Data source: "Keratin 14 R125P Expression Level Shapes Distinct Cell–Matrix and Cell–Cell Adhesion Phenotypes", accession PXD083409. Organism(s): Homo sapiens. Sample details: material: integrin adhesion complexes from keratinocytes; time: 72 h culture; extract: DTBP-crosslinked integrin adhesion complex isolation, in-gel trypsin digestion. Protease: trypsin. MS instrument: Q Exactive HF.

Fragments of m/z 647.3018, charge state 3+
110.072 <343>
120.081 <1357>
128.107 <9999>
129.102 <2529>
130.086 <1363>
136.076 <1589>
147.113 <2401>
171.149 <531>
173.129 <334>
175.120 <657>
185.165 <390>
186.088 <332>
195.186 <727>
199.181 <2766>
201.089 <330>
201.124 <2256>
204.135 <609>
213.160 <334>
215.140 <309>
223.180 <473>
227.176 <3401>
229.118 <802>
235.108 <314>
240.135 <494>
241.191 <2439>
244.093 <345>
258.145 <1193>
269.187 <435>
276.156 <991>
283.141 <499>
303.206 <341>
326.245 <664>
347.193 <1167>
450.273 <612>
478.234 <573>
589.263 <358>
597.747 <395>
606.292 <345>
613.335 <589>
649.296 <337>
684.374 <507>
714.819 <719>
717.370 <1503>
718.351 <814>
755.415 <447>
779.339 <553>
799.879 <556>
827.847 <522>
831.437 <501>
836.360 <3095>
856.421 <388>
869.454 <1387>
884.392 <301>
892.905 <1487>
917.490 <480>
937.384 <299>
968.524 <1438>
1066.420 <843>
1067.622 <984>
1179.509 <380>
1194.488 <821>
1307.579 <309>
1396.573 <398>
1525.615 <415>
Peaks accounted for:
- 147.113: y1 +K
- 276.156: y2 +E
- 347.193: y3 +A
- 478.234: y4 +M
- 606.292: y5 +Q
- 649.296: y10(2+)
- 714.819: y11(2+) +M
- 779.339: y12(2+) +E
- 836.360: y13(2+) +N
- 892.905: y14(2+) +L
- 269.187: b2 +(ac)-IL
- 129.102: y1-H2O
- 130.086: y1-NH3
- 258.145: y2-H2O
- 589.263: y5-NH3
- 827.847: y13-NH3(2+)
- 884.392: y14-NH3(2+)
- 128.107: a1
- 241.191: a2
- 201.089: AE internal
- 244.093: NE internal
- 136.076: Y immonium
Possible identities:
  (ac)-ILNEMRDQYEQMAEK [strong]
Monoisotopic mass: 1938.8815 Da | Precursor error: +1.0 ppm | Share of listed intensity explained: 51% | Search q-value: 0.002